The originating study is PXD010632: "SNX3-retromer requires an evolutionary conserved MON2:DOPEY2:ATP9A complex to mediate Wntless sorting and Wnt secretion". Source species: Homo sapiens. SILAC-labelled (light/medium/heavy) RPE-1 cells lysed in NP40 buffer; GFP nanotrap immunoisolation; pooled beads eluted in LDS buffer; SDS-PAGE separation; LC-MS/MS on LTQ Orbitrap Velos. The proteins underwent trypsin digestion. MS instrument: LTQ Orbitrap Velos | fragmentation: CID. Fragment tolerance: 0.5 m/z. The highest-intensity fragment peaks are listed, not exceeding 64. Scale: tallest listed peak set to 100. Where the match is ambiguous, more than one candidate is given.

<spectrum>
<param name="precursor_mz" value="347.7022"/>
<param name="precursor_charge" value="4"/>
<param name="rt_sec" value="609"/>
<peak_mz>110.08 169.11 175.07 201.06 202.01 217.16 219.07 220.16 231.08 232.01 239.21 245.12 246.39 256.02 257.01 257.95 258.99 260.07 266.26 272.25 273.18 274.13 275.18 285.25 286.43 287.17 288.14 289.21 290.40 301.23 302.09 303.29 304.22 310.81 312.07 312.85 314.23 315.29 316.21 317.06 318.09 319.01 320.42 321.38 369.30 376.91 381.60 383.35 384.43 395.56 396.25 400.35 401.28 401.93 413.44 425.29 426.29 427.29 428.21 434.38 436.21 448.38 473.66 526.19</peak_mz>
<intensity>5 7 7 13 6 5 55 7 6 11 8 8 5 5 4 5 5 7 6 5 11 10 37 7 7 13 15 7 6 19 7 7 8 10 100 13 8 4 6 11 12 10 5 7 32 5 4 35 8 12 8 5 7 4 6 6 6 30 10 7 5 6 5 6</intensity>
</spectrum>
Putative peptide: R(+10)VPAHGHPVIER(+10) 70%; or another sequence or form 30%
Marked peaks: 110.08 is imm. H | 266.26 is b2 | 314.23 is y2 | 383.35 is b7(2+) | 427.29 is y3 | 428.21 is y3 M+1 | 434.38 is b4